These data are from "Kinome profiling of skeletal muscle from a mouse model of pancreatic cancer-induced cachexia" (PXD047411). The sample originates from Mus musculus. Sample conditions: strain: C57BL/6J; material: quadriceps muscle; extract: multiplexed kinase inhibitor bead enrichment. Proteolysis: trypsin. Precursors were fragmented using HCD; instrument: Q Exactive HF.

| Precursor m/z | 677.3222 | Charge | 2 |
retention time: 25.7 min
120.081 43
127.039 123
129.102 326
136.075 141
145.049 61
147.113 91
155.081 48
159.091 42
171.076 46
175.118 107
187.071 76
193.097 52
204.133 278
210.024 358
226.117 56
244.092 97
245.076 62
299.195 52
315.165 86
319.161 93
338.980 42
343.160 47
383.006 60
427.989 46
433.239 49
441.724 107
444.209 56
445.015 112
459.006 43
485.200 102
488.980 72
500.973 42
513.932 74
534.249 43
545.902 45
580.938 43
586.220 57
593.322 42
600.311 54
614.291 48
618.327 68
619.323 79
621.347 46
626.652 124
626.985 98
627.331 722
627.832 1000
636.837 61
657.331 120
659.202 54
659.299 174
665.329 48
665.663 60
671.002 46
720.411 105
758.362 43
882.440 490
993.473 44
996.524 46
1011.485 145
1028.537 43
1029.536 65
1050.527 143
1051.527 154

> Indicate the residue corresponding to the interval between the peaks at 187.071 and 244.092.
Here the gap is 57.021, a match for glycine (G) with its residue mass of 57.021.

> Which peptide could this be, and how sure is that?
GEGVEPQGPEAQR [99%]

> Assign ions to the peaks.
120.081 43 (n/a)
127.039 123 (n/a)
129.102 326 (n/a)
136.075 141 (n/a)
145.049 61 (n/a)
147.113 91 (n/a)
155.081 48 (n/a)
159.091 42 (n/a)
171.076 46 (n/a)
175.118 107 (y1)
187.071 76 (b2)
193.097 52 (n/a)
204.133 278 (n/a)
210.024 358 (n/a)
226.117 56 (n/a)
244.092 97 (b3)
245.076 62 (n/a)
299.195 52 (n/a)
315.165 86 (a4)
319.161 93 (n/a)
338.980 42 (n/a)
343.160 47 (b4)
383.006 60 (n/a)
427.989 46 (n/a)
433.239 49 (n/a)
441.724 107 (y8++)
444.209 56 (n/a)
445.015 112 (n/a)
459.006 43 (n/a)
485.200 102 (n/a)
488.980 72 (n/a)
500.973 42 (n/a)
513.932 74 (n/a)
534.249 43 (n/a)
545.902 45 (n/a)
580.938 43 (n/a)
586.220 57 (n/a)
593.322 42 (n/a)
600.311 54 (y5)
614.291 48 (n/a)
618.327 68 (n/a)
619.323 79 (n/a)
621.347 46 (n/a)
626.652 124 (n/a)
626.985 98 (n/a)
627.331 722 (n/a)
627.832 1000 (n/a)
636.837 61 (n/a)
657.331 120 (y6)
659.202 54 (n/a)
659.299 174 (n/a)
665.329 48 (n/a)
665.663 60 (n/a)
671.002 46 (n/a)
720.411 105 (n/a)
758.362 43 (n/a)
882.440 490 (y8)
993.473 44 (y9-H2O)
996.524 46 (n/a)
1011.485 145 (y9)
1028.537 43 (n/a)
1029.536 65 (n/a)
1050.527 143 (n/a)
1051.527 154 (n/a)

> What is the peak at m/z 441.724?
The peak at m/z 441.724 comes from y8++, that is, the last 8 residues (PQGPEAQR), charge 2+.

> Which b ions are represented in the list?
b2, b3 and b4.

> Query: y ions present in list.
y1, y5, y6, y8 and y9.